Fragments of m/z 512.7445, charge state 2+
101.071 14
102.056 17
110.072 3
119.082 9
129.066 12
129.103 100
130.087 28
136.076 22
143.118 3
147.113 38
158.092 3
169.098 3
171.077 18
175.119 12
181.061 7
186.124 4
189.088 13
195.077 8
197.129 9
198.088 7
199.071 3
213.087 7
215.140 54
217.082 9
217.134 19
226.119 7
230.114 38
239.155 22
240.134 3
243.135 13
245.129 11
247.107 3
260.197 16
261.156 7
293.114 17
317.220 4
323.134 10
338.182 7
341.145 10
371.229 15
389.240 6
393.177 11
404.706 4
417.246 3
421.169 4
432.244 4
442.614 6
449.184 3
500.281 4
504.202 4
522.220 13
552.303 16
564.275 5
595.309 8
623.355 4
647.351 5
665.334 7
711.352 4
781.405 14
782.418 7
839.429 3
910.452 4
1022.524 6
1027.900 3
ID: TDPFM(ox)GVNK - very high
Chemical formula: C44H69N11O15S
Error: +4.8 ppm
Intensity explained: 29%
Protein match: Citrate lyase alpha chain (citF, A0AAE6IU37)
Location: 22-30
Precursor neutral mass: 1023.474 Da
Stretches of unproven order: T1-D2, F4-M5, G6-V7
Fragment assignments: 129.10 (y1-H2O), 130.09 (y1-NH3), 147.11 (y1), 189.09 (a2), 199.07 (b2-H2O), 217.08 (b2), 261.16 (y2), 404.71 (y7++), 417.25 (y4), 500.28 (y5-CH4SO), 647.35 (y6-CH4SO), 711.35 (y6)

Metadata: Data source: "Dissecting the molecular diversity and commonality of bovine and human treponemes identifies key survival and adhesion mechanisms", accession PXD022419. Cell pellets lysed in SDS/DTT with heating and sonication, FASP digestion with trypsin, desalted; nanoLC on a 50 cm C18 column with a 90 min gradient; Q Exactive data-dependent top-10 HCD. Recorded for this sample: material: cell pellet. Cleaved with trypsin. MS/MS acquired on Q Exactive.